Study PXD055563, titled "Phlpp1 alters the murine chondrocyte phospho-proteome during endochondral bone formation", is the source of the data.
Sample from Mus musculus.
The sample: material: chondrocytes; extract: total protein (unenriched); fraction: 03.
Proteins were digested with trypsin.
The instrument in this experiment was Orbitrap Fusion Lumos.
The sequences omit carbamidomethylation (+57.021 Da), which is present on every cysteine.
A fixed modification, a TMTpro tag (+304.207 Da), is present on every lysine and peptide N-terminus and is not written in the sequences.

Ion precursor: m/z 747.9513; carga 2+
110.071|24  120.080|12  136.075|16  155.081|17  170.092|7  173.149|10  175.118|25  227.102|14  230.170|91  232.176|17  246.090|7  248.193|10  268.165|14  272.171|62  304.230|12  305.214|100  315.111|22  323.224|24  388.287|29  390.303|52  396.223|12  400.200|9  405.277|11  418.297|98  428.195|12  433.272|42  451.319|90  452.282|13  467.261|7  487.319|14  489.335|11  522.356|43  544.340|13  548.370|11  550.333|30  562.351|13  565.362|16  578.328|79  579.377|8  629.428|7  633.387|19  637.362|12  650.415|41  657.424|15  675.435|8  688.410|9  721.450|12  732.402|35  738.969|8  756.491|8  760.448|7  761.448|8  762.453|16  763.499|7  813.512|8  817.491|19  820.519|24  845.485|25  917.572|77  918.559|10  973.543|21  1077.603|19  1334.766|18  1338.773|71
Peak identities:
y1 +K: 451.32
y2 +A: 522.36
y3 +Q: 650.42
y4 +I: 763.50
y5 +G: 820.52
y6 +P: 917.57
y7 +C: 1077.60
b1 +L: 418.30
b2 +C: 578.33
b4 +PG: 732.40
b5 +I: 845.49
b6 +Q: 973.54
y3-17: 633.39
a1: 390.30
a2: 550.33
a5: 817.49
internal-PG: 155.08
internal-PGI: 268.17
internal-CPG: 315.11
internal-PGIQ: 396.22
internal-CPGI: 428.20
internal-PGIQA: 467.26
tag ion: 305.21
Proposed sequence: LCPGIQAK (secure, 99%)
Modified residues: only the fixed ones
Elemental formula: C54[13C]14H117N13[15N]4O17S
Error: -0.3 ppm
Protein's organism: Mus musculus
Measured neutral mass: 1493.888 Da